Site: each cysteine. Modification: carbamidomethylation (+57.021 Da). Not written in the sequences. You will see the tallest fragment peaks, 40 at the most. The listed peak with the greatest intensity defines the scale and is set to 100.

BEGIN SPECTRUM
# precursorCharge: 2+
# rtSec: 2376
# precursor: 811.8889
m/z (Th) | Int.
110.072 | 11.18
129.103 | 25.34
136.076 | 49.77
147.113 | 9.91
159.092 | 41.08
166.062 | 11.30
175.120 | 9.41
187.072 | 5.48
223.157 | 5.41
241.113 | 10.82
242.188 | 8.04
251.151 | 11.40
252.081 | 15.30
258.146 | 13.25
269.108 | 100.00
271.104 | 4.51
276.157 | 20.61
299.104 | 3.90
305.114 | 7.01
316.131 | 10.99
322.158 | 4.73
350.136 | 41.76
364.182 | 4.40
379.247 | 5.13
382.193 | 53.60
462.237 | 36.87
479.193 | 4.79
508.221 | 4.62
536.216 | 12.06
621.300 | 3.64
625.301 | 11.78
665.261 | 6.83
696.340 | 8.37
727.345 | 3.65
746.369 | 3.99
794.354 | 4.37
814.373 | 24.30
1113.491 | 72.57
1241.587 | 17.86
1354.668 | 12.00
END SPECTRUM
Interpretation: MHLKPSDSPYYER
Probability: 99%
Chemical formula: C72H107N19O22S
Monoisotopic mass: 1621.7559 Da
Mass error: +4.5 ppm
Backbone bonds with an ion: 7 of 12
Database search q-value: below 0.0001
Source protein: AB hydrolase-1 domain-containing protein (CAALFM_C208390WA, Q59K70)
Taxon: Candida albicans
Measured neutral mass: 1621.763 Da
Order not fixed by the main ion series: P5-D7, P9-E12
Ion assignments: 110.072 = immonium H, 136.076 = immonium Y, 175.120 = y1+, 223.157 = int HL-CO, 241.113 = a2+, 242.188 = int LK, 251.151 = int HL, 269.108 = b2+, 364.182 = b3-H2O+, 379.247 = int HLK, 382.193 = b3+, 621.300 = y10++, 727.345 = y5+, 746.369 = y12++, 814.373 = y6+, 1113.491 = y9+, 1241.587 = y10+, 1354.668 = y11+

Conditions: Material from Candida albicans was analysed. Proteins were proteolysed with trypsin. Instrument: LTQ Orbitrap Elite (fragmentation by HCD).